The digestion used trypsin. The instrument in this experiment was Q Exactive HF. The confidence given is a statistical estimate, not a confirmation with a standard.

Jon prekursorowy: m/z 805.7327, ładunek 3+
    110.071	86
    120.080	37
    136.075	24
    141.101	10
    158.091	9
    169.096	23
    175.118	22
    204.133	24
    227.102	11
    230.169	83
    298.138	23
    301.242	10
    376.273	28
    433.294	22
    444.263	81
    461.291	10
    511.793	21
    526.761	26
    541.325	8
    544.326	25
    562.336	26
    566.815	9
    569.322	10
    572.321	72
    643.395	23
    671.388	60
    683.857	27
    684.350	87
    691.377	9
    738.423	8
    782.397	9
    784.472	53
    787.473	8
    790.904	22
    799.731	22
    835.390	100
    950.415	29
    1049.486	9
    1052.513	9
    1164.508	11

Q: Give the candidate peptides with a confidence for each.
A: (tmt)-VDQVLHTQTDVDPAEEYAR 99%

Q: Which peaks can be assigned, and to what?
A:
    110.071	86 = imm. H
    120.080	37 = ?
    136.075	24 = imm. Y
    141.101	10 = int. PA-CO
    158.091	9 = y1-NH3
    169.096	23 = int. PA
    175.118	22 = y1
    204.133	24 = ?
    227.102	11 = ?
    230.169	83 = tag ion
    298.138	23 = int. PAE
    301.242	10 = a1
    376.273	28 = ?
    433.294	22 = ?
    444.263	81 = b2
    461.291	10 = ?
    511.793	21 = b7++
    526.761	26 = ?
    541.325	8 = ?
    544.326	25 = a3
    562.336	26 = ?
    566.815	9 = b8-H2O++
    569.322	10 = ?
    572.321	72 = b3
    643.395	23 = a4
    671.388	60 = b4
    683.857	27 = b10++
    684.350	87 = ?
    691.377	9 = ?
    738.423	8 = ?
    782.397	9 = b12-NH3++
    784.472	53 = b5
    787.473	8 = ?
    790.904	22 = b12++
    799.731	22 = prec-H2O+++
    835.390	100 = y7
    950.415	29 = y8
    1049.486	9 = y9
    1052.513	9 = ?
    1164.508	11 = y10

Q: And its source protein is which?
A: Thimet oligopeptidase (Thop1, P24155, Rattus norvegicus), residues 560 to 578.

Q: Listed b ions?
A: b2, b3, b4, b5, b7, b10 and b12.

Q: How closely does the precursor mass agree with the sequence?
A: m/z calculated: 805.7378. Resulting error: -6.4 ppm.

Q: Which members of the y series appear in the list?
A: y1, y7, y8, y9 and y10.